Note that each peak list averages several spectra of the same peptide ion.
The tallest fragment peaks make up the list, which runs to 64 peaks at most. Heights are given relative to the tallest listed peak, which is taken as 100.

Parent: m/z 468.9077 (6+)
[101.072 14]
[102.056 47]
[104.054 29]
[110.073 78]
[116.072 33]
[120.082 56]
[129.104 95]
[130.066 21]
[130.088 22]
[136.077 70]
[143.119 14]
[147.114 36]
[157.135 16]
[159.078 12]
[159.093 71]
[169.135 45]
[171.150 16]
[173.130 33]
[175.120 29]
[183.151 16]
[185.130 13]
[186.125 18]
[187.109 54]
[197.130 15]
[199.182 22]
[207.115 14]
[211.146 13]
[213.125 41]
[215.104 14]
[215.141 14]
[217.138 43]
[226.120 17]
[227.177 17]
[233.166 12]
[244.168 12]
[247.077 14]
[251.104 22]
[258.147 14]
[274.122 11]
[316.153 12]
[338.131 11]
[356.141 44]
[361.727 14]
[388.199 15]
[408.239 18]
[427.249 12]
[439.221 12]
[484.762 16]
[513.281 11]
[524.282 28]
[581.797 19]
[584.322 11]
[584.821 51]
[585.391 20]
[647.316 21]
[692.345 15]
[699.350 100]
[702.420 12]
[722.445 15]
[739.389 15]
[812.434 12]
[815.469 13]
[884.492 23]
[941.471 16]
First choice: LRDAGADIEVGEDWISLDMHGKRPK
Probability correct: 99%
Other candidates: -
Mods: none | Monoisotopic mass: 2807.4025 Da | Share of listed intensity explained: 41% | Taxon: Escherichia coli
Explained peaks: 147.11 -> y1; 244.17 -> y2; 585.39 -> y5; 722.45 -> y6; 361.73 -> y6^2+; 427.25 -> y7^2+; 484.76 -> y8^2+; 584.82 -> y10^2+; 513.28 -> b5; 584.32 -> b6; 699.35 -> b7; 812.43 -> b8; 941.47 -> b9; 129.10 -> y1-18; 130.09 -> y1-17; 316.15 -> internal-SLD; 102.06 -> E immonium; 104.05 -> M immonium; 110.07 -> H immonium; 159.09 -> W immonium

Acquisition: The biological material was derived from Escherichia coli. The experiment used HCD for fragmentation.